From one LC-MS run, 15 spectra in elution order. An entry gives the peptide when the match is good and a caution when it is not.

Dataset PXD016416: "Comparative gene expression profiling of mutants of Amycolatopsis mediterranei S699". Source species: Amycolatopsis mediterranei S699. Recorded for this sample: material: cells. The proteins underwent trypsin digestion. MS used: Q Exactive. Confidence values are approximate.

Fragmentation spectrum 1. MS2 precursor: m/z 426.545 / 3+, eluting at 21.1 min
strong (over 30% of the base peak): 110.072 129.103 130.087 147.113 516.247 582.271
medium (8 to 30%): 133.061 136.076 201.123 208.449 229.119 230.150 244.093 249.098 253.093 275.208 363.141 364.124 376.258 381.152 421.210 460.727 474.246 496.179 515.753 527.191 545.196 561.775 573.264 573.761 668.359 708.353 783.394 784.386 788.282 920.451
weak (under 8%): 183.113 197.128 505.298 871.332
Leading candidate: IDQHDYETKK with an M+1 precursor
Reliability: secure
Runners-up: nothing close
Formula: C55H85N15O20
Intensity explained: 77%
Bond coverage: 9 of 9
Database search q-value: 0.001
Organism: Amycolatopsis mediterranei
Fragment assignments: 147.11 y1 +K | 275.21 y2 +K | 376.26 y3 +T | 505.30 y4 +E | 668.36 y5 +Y | 783.39 y6 +D | 920.45 y7 +H | 460.73 y7^2 | 582.27 y9^2 +DQ | 229.12 b2 +ID | 129.10 y1-18 | 130.09 y1-17 | 515.75 y8-18^2 | 516.25 y8-17^2 | 573.26 y9-18^2 | 573.76 y9-17^2 | 201.12 a2 | 230.15 internal TK | 244.09 internal DQ | 253.09 internal HD | 381.15 internal DQH | 496.18 internal DQHD | 110.07 imm(H) | 136.08 imm(Y)

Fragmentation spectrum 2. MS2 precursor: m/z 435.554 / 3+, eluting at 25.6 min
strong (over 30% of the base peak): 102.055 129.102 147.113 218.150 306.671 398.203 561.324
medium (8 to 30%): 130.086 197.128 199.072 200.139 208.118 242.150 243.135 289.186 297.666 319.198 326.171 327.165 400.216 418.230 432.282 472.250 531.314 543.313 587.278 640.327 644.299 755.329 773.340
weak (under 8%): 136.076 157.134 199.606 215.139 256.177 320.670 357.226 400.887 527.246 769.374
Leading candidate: RVTDDGEIEAAK with an M+1 precursor
Reliability: secure
Runners-up: nothing close
Formula: C53H90N16O22
Intensity explained: 50%
Bond coverage: 10 of 11
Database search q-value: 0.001
Organism: Amycolatopsis mediterranei
Fragment assignments: 147.11 y1 +K | 218.15 y2 +A | 289.19 y3 +A | 418.23 y4 +E | 531.31 y5 +I | 256.18 b2 +RV | 357.23 b3 +T | 472.25 b4 +D | 587.28 b5 +D | 644.30 b6 +G | 773.34 b7 +E | 129.10 y1-18 | 130.09 y1-17 | 200.14 y2-18 | 400.22 y4-18 | 755.33 b7-18 | 102.06 imm(E)

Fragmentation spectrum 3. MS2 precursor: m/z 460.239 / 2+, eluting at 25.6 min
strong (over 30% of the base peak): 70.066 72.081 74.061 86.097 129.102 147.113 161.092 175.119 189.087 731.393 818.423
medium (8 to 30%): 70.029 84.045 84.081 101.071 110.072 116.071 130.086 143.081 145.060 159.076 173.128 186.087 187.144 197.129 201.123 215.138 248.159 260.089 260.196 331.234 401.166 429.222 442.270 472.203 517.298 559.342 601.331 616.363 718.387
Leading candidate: TSDVE[+57.0215]ALK
Reliability: uncertain
Runners-up: TSD[+57.0215]VEALK, outside chance
Localization is not certain.
Fragment assignments (first sequence): 147.11 y1 +K | 260.20 y2 +L | 331.23 y3 +A | 517.30 y4 +E[+57.0215] | 616.36 y5 +V | 731.39 y6 +D | 818.42 y7 +S | 189.09 b2 +TS | 129.10 y1-18 | 130.09 y1-17 | 74.06 a1 | 161.09 a2 | 401.17 internal DVE[+57.0215] | 472.20 internal DVE[+57.0215]A | 72.08 imm(V) | 84.08 imm(K-17) | 86.10 imm(L/I)

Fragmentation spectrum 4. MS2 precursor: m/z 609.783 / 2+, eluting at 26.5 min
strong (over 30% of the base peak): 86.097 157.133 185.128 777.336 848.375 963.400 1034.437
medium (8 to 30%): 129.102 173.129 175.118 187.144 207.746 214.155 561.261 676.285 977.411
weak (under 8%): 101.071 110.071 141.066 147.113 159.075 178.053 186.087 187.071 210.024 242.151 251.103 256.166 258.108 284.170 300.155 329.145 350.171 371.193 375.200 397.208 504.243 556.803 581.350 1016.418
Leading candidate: AIADATDE[+57.0215]AER
Reliability: uncertain
Runners-up: AIADATD[+57.0215]EAER, outside chance
Localization is not certain.
Fragment assignments (first sequence): 175.12 y1 +R | 375.20 y3 +AE | 561.26 y4 +E[+57.0215] | 676.29 y5 +D | 777.34 y6 +T | 848.38 y7 +A | 963.40 y8 +D | 1034.44 y9 +A | 185.13 b2 +AI | 256.17 b3 +A | 371.19 b4 +D | 1016.42 y9-18 | 157.13 a2 | 159.08 internal AD-28 | 187.07 internal AD | 258.11 internal E[+57.0215]A | 300.16 internal IAD | 86.10 imm(L/I)

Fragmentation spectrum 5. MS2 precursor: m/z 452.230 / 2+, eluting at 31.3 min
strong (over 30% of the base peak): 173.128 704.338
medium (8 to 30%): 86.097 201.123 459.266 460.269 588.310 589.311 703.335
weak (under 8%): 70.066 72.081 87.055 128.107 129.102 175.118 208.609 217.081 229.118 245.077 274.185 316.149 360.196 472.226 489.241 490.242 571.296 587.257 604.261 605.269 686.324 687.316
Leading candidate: SLDEGQRV
Reliability: probable
Runners-up: nothing close
Formula: C36H62N12O15
Intensity explained: 62%
Bond coverage: 4 of 7
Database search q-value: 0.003
Organism: Amycolatopsis mediterranei
Fragment assignments: 274.19 y2 +RV | 459.27 y4 +GQ | 588.31 y5 +E | 703.34 y6 +D | 201.12 b2 +SL | 316.15 b3 +D | 173.13 a2 | 217.08 internal DE-28 | 229.12 internal LD | 245.08 internal DE | 72.08 imm(V) | 86.10 imm(L/I)

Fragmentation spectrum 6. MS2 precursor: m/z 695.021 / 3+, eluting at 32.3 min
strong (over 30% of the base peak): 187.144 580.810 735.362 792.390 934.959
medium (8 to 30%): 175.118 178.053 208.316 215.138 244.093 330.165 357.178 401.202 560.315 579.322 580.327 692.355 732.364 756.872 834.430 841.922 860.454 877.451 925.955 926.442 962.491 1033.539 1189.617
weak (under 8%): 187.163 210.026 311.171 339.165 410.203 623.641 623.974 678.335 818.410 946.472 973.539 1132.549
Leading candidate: TLDAVAEH[+57.0215]SELKGDQVTGR
Reliability: favoured
Runners-up: nothing close
Fragment assignments: 175.12 y1 +R | 560.32 y5 | 732.36 y7 +GD | 860.45 y8 +K | 973.54 y9 +L | 1189.62 y11 +SE | 692.36 y12^2 +H[+57.0215] | 756.87 y13^2 +E | 792.39 y14^2 +A | 841.92 y15^2 +V | 877.45 y16^2 +A | 934.96 y17^2 +D | 623.64 y17^3 | 215.14 b2 +TL | 330.17 b3 +D | 401.20 b4 +A | 926.44 b17^2 | 925.96 y17-18^2 | 187.14 a2 | 244.09 internal DQ | 357.18 internal DAVA | 623.97 y17^3+i

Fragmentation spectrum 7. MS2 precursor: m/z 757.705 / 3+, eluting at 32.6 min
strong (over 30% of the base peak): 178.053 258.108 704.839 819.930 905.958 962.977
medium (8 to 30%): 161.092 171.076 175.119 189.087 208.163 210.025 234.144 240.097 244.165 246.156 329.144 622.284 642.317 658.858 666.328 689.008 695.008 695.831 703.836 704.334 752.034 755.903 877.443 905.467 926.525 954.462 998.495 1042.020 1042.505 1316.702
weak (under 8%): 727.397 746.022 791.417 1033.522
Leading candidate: STSANGN[+0.9840]GAGHGSLAATRPTEVSK
Reliability: probable
Runners-up: nothing close
Formula: C91H151N31O37
Intensity explained: 52%
Bond coverage: 11 of 23
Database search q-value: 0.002
Organism: Amycolatopsis mediterranei
Fragment assignments: 234.14 y2 +SK | 1316.70 y13 | 658.86 y13^2 | 727.40 y14^2 +H | 755.90 y15^2 +G | 791.42 y16^2 +A | 819.93 y17^2 +G | 877.44 y18^2 +N[+0.9840] | 905.96 y19^2 +G | 962.98 y20^2 +N | 998.50 y21^2 +A | 1042.02 y22^2 +S | 695.01 y22^3 | 189.09 b2 +ST | 954.46 y20-17^2 | 171.08 b2-18 | 258.11 b3-18 | 329.14 b4-18 | 161.09 a2 | 752.03 p-17^3

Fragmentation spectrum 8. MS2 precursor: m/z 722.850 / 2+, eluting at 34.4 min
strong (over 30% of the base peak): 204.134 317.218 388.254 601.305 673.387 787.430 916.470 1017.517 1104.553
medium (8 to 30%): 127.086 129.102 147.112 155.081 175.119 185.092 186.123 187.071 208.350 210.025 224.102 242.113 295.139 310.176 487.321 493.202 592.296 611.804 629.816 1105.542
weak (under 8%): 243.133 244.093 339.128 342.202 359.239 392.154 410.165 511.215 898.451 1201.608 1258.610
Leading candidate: ADGPSTENGEVALGK
Reliability: secure
Runners-up: nothing close
Formula: C59H97N17O25
Intensity explained: 85%
Bond coverage: 12 of 14
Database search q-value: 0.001
Organism: Amycolatopsis mediterranei
Fragment assignments: 147.11 y1 +K | 204.13 y2 +G | 317.22 y3 +L | 388.25 y4 +A | 487.32 y5 +V | 673.39 y7 +GE | 787.43 y8 +N | 916.47 y9 +E | 1017.52 y10 +T | 1104.55 y11 +S | 1201.61 y12 +P | 601.31 y12^2 | 629.82 y13^2 +G | 187.07 b2 +AD | 244.09 b3 +G | 129.10 y1-18 | 186.12 y2-18 | 898.45 y9-18 | 592.30 y12-18^2 | 410.17 b5-18 | 511.22 b6-18 | 127.09 internal GP-28 | 155.08 internal GP | 185.09 internal PS | 224.10 internal GPS-18 | 242.11 internal GPS

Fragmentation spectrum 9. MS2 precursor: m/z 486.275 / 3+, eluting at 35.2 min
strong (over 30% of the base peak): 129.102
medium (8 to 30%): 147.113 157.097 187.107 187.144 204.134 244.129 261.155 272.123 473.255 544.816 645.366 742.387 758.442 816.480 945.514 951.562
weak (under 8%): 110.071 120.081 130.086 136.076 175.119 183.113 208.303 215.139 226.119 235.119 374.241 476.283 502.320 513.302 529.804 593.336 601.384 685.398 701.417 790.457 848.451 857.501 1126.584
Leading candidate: GVNPHHLDLVLNK with an M+1 precursor
Reliability: secure
Runners-up: nothing close
Formula: C65H106N20O18
Intensity explained: 49%
Bond coverage: 8 of 12
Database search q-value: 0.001
Organism: Amycolatopsis mediterranei
Fragment assignments: 147.11 y1 +K | 261.16 y2 +N | 374.24 y3 +L | 701.42 y6 +DLV | 951.56 y8 +HL | 476.28 y8^2 | 544.82 y9^2 +H | 593.34 y10^2 +P | 157.10 b2 +GV | 130.09 y1-17 | 244.13 y2-17 | 129.10 a2 | 235.12 internal PH | 110.07 imm(H)

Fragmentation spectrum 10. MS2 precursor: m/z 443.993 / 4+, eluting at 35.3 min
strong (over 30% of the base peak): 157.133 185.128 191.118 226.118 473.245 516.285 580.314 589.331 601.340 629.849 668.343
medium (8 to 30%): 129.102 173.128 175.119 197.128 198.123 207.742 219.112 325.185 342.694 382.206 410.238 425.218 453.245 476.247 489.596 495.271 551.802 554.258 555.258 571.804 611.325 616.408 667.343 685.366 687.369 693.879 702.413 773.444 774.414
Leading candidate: none found

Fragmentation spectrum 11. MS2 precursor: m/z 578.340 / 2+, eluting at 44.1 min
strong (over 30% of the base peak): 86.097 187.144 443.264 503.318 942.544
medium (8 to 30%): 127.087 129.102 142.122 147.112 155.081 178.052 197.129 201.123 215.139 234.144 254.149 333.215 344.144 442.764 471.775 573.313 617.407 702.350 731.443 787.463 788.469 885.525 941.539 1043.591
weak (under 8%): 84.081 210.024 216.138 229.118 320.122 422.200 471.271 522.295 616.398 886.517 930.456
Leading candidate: ITGPGNIGLVSK
Reliability: secure
Runners-up: nothing close
Formula: C51H90N14O16
Intensity explained: 49%
Bond coverage: 8 of 11
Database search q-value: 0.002
Organism: Amycolatopsis mediterranei
Fragment assignments: 147.11 y1 +K | 234.14 y2 +S | 333.22 y3 +V | 503.32 y5 +GL | 616.40 y6 +I | 787.46 y8 +GN | 442.76 y9^2 +P | 941.54 y10 +G | 471.27 y10^2 | 215.14 b2 +IT | 129.10 y1-18 | 197.13 b2-18 | 254.15 b3-18 | 187.14 a2 | 127.09 internal GP-28 | 155.08 internal GP | 84.08 imm(K-17) | 86.10 imm(L/I)

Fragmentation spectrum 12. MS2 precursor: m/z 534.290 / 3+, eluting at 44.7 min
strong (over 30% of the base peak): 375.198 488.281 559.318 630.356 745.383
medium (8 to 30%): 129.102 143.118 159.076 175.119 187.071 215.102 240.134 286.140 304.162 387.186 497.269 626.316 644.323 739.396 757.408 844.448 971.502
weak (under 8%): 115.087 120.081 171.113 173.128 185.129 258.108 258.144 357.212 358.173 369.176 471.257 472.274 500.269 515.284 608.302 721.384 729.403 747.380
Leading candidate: EKTGVEIVDAALAER
Reliability: secure
Runners-up: nothing close
Formula: C68H117N19O25
Intensity explained: 88%
Bond coverage: 11 of 14
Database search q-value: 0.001
Organism: Amycolatopsis mediterranei
Fragment assignments: 175.12 y1 +R | 304.16 y2 +E | 375.20 y3 +A | 488.28 y4 +L | 559.32 y5 +A | 630.36 y6 +A | 745.38 y7 +D | 844.45 y8 +V | 258.14 b2 +EK | 515.28 b5 +TGV | 644.32 b6 +E | 757.41 b7 +I | 971.50 b9 +VD | 358.17 y3-17 | 471.26 y4-17 | 240.13 b2-18 | 497.27 b5-18 | 626.32 b6-18 | 739.40 b7-18 | 159.08 internal TG | 185.13 internal AL | 187.07 internal DA | 215.10 internal VD | 258.11 internal DAA | 286.14 internal GVE | 387.19 internal TGVE

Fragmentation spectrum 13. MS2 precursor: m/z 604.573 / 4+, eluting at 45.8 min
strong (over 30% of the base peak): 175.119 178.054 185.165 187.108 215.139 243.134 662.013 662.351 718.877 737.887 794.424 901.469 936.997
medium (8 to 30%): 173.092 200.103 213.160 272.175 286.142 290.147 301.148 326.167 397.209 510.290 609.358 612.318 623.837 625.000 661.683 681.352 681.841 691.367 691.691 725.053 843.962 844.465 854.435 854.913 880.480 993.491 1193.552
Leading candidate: LETAQADVLLDH[+57.0215]LGPIRPEDR
Reliability: uncertain
Runners-up: LETAQADVLLDHLGPIRPE[+57.0215]DR, outside chance; LETAQADVLLDHLGPIRPED[+57.0215]R, outside chance
Localization is not certain.
Fragment assignments (first sequence): 175.12 y1 +R | 290.15 y2 +D | 623.84 y10^2 | 681.35 y11^2 +D | 737.89 y12^2 +L | 794.42 y13^2 +L | 843.96 y14^2 +V | 901.47 y15^2 +D | 937.00 y16^2 +A | 625.00 y16^3 | 691.37 y18^3 +AQ | 725.05 y19^3 +T | 243.13 b2 +LE | 326.17 b3-18 | 397.21 b4-18 | 215.14 a2 | 173.09 internal TA | 185.17 internal VL-28 | 200.10 internal AQ | 213.16 internal VL | 286.14 internal ADV | 301.15 internal TAQ | 844.47 y14^2+i

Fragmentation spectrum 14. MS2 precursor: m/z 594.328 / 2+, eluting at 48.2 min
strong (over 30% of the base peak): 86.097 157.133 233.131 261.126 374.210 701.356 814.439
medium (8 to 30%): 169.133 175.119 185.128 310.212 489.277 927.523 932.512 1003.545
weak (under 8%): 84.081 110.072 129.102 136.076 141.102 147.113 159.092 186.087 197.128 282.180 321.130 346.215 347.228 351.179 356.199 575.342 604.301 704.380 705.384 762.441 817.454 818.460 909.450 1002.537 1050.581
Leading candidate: M[+15.9949]LLLPDAATAR
Reliability: secure
Runners-up: nothing close
Formula: C51H90N14O16S
Intensity explained: 69%
Bond coverage: 6 of 10
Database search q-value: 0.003
Organism: Amycolatopsis mediterranei
Fragment assignments: 175.12 y1 +R | 489.28 y5 | 604.30 y6 +D | 701.36 y7 +P | 351.18 y7^2 | 814.44 y8 +L | 927.52 y9 +L | 261.13 b2 +M[+15.9949]L | 374.21 b3 +L | 197.13 b2-64 | 310.21 b3-64 | 356.20 b3-18 | 233.13 a2 | 346.22 a3 | 86.10 imm(L/I)

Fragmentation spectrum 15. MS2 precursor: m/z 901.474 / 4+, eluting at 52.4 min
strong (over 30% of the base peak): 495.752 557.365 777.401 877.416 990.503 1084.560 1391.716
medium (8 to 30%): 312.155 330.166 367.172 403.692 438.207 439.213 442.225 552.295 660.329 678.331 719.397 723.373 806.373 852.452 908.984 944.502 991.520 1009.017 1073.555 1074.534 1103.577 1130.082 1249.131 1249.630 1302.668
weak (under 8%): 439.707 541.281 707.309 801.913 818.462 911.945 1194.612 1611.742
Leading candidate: THQAPGDVALLDTLPGWTVHVPGHEDEVAPLLSK with an M+3 precursor
Reliability: probable
Runners-up: nothing close
Formula: C162H251N43O50
Intensity explained: 67%
Bond coverage: 11 of 33
Organism: Amycolatopsis mediterranei
Fragment assignments: 557.37 y5 | 1391.72 y13 | 1084.56 y20^2 | 723.37 y20^3 | 1249.13 y23^2 +DTL | 367.17 b3 +THQ | 438.21 b4 +A | 707.31 b7 +PGD | 806.37 b8 +V | 403.69 b8^2 | 877.42 b9 +A | 439.21 b9^2 | 990.50 b10 +L | 495.75 b10^2 | 1103.58 b11 +L | 552.30 b11^2 | 660.33 b13^2 +DT | 312.16 internal LDT-18 | 330.17 internal LDT | 678.33 internal PGWTVH | 1249.63 y23^2+i